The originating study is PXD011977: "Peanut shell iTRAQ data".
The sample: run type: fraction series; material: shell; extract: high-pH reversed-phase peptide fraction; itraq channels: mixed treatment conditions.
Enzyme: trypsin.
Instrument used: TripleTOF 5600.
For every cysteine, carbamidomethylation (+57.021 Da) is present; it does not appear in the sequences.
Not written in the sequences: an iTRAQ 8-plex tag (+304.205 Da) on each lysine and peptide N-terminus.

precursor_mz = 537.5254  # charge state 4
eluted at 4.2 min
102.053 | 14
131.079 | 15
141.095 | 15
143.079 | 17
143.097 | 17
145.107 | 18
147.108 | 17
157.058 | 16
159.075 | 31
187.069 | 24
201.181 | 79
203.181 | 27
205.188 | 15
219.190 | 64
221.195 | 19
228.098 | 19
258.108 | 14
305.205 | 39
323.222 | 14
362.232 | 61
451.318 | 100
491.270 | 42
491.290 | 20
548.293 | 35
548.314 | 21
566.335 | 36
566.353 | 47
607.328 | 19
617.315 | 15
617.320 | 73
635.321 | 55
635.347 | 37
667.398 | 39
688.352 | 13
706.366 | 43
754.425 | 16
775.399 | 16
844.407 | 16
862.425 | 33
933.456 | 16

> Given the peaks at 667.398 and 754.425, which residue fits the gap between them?
A residue mass of 87.032, that of serine (S), matches the observed gap of 87.027.

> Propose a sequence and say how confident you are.
GEGSASSAAAGENSTDK, 99%

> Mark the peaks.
{"y_1": 451.318, "b_4-H2O": 617.320, "b_1": 362.232, "b_4": 635.321, "y_2": 566.353, "b_5": 706.366, "b_2": 491.270, "y_3": 667.398, "b_3": 548.293, "b_7-H2O": 862.425, "int. SA": 159.075, "int. EG": 187.069, "b_6-H2O": 775.399, "y_4": 754.425, "b_8-H2O": 933.456, "int. AGE": 258.108, "b_5-H2O": 688.352}

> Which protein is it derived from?
Abscisic acid receptor (Ahy_Scaffold1g107443, A0A444WVQ5), residues 4 to 20.

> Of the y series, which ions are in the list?
y1, y2, y3 and y4.

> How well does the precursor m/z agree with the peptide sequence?
Computed m/z 537.5223, giving +5.8 ppm error.